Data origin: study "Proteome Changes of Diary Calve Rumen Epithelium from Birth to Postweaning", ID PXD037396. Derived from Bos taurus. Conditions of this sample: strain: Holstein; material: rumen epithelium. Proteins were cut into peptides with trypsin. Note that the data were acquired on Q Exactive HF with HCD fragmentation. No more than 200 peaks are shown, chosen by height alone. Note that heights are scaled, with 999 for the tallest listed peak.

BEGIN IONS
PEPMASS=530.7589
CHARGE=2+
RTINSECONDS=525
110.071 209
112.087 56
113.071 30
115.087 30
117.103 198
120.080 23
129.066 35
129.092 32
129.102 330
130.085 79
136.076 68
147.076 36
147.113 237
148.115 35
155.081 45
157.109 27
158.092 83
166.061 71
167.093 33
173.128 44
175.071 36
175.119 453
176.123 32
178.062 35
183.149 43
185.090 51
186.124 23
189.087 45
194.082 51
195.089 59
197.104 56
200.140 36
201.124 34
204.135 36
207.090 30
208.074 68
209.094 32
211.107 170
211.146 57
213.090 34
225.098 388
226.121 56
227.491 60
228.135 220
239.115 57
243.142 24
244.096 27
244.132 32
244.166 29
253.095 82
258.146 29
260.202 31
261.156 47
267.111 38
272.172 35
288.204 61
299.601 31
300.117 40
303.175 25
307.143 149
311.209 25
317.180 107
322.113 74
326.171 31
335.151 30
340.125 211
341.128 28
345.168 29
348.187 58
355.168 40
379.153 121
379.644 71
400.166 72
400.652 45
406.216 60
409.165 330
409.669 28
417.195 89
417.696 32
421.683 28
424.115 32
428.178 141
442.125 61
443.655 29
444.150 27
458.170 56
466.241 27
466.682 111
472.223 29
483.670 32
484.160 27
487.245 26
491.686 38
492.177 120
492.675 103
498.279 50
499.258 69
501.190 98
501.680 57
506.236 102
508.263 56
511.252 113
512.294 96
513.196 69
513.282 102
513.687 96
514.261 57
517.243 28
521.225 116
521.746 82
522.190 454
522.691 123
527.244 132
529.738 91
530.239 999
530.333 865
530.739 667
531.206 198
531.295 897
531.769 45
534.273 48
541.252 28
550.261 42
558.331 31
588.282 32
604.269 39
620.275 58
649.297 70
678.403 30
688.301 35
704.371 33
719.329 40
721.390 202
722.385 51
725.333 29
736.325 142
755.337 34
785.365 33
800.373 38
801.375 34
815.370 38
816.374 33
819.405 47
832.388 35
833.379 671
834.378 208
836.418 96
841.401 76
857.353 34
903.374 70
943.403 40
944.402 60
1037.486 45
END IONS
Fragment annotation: y1 (147.113), y2 (307.143), y3 (406.216), y4 (534.273), y5 (649.297), y6 (736.325), y7 (833.379), y7++ (417.195), b2 (228.135), b5 (527.244), y1-H2O (129.102), y1-NH3 (130.085), y4-NH3 (517.243), y7-H2O (815.370), y8-NH3 (944.402), y8-H2O++ (472.223), b2-NH3 (211.107), a2 (200.140), p-H2O++ (521.746), int PSD (300.117), int QPSD (428.178), y1 13C (148.115), y7++ 13C (417.696), y7-H2O 13C (816.374), y7 13C (834.378)
Peptide candidates:
1) VQPSDQVC(+57.02)K, 99%
Mods: carbamidomethylation on C8
Molecular formula: C43H73N13O16S
Share of listed intensity explained: 21%
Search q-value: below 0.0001
Protein match: Cystathionine beta-synthase (CBS, A0A3Q1LSY7)
Protein positions: 500-508
Taxon: Bos taurus
Stretches of unproven order: V1-Q2